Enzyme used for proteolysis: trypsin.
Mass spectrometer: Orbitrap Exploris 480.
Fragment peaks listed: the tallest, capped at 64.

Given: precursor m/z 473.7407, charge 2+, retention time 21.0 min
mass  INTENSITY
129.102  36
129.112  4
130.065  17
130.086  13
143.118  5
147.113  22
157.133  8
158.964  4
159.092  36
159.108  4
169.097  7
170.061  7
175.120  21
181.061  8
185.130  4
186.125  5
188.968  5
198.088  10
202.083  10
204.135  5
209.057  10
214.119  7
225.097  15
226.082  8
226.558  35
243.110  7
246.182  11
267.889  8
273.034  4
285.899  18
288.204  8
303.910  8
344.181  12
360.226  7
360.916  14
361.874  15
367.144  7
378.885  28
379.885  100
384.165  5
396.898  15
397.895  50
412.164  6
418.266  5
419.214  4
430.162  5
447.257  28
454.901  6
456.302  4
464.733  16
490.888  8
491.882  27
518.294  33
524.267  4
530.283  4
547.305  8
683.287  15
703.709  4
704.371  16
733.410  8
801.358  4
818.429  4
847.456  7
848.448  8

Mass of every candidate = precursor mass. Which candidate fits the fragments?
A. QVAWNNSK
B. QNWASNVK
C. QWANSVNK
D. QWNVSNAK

B: QNWASNVK. Matches among the b and y ions: 2 for A, 8 for B, 4 for C and 3 for D.

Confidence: 0.99
Assigned peaks:
- 129.10: y1-H2O
- 130.09: y1-NH3
- 147.11: y1
- 159.09: imm W
- 225.10: b2-H2O
- 226.08: b2-NH3
- 243.11: b2
- 246.18: y2
- 344.18: y6-NH3^2
- 360.23: y3
- 412.16: b3-NH3
- 447.26: y4
- 464.73: parent-H2O^2
- 518.29: y5
- 683.29: b6-H2O
- 704.37: y6
- 818.43: y7